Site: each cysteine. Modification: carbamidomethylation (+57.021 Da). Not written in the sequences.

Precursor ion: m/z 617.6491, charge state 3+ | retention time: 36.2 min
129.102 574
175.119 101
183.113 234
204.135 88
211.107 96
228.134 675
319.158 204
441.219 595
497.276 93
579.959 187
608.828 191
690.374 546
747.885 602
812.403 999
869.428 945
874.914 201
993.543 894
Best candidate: LNEDSNGKPLKVDHER
Conf.: very likely
Competing matches: none
Mods: none | Monoisotopic mass: 1849.9282 Da | Mass error: -1.5 ppm | Matched intensity: 80% | Bonds covered: 7 of 15 | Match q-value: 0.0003 | Protein: YicC family protein (PP_5295, Q88C88) | Protein positions: 97-112 | Species: Pseudomonas putida
Annotation: 175.12 y1+; 211.11 b2-NH3+; 228.13 b2+; 319.16 y5-H2O++; 441.22 y3+; 497.28 y8++; 690.37 y12++; 747.89 y13++; 812.40 y14++; 869.43 y15++; 993.54 y8+

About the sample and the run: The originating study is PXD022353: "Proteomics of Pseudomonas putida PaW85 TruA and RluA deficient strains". The biological material was derived from Pseudomonas putida KT2440. Recorded for this sample: strain: PaW85 (KT2440 isogenic); material: whole cells; genotype: truA deletion; medium: M9 glucose + casamino acids; time: mid-log phase. The digestion used trypsin. Spectrometer: LTQ Orbitrap XL.